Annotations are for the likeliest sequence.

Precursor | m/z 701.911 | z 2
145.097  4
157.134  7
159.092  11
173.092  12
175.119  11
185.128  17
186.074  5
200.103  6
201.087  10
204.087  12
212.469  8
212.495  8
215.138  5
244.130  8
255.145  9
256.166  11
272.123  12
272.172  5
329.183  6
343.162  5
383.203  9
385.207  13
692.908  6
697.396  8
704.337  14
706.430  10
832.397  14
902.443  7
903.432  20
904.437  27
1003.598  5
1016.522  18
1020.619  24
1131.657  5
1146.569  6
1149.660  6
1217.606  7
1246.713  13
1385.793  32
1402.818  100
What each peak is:
y1 +R	175.12
y2 +P	272.17
y6	697.40
y9 +PII	1020.62
y10 +E	1149.66
y11 +P	1246.71
b3 +RPE	383.20
b6 +PII	706.43
b9 +PVT	1003.60
b10 +Q	1131.66
y2-NH3	255.15
p-H2O^2+	692.91
p	1402.82
internal-VTQ	329.18
Best candidate: RPEPIIPVTQPR, 99%
PTMs: none; Molecular formula: C63H107N19O17; Calculated mass: 1401.8092 Da; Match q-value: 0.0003; Protein match: Symplekin (SYMPK, Q92797); Location: 522-533; Organism: Homo sapiens; Neutral mass: 1401.807 Da; Order not shown by the fragments: P4-I6, P7-T9

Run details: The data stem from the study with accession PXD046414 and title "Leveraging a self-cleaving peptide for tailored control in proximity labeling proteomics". This one is from Homo sapiens. The sample: material: cells; extract: streptavidin pull-down of biotinylated proteins. enzyme=trypsin. Instrument used: Q Exactive HF. Where isotope peaks gave a fragment's charge, it was converted to its singly charged m/z.